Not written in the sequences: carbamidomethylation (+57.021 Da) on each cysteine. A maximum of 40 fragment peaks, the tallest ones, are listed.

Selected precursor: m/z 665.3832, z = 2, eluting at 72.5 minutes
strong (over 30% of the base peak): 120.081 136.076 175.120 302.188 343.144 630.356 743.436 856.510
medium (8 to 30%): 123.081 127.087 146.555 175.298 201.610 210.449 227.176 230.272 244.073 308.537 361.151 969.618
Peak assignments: 175.120: y_1+ +R; 630.356: y_6+; 743.436: y_7+ +L; 856.510: y_8+ +L; 969.618: y_9+ +L; 361.151: b_3+ +CTV; 244.073: b_2-H2O+; 343.144: b_3-H2O+; 227.176: internal LL
Hits:
* CTVLLLPSGTIR | high, 90%
PTMs: only the fixed ones | Calculated monoisotopic mass: 1328.7486 Da | Explained intensity: 56%

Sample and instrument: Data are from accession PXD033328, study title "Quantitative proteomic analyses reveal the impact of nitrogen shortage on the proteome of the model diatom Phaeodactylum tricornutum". The sample was taken from Phaeodactylum tricornutum. The sample: strain: Pt1 CCMP2561; material: cells; time: 7 days. enzyme=trypsin. Data were collected with HCD fragmentation on Q Exactive HF.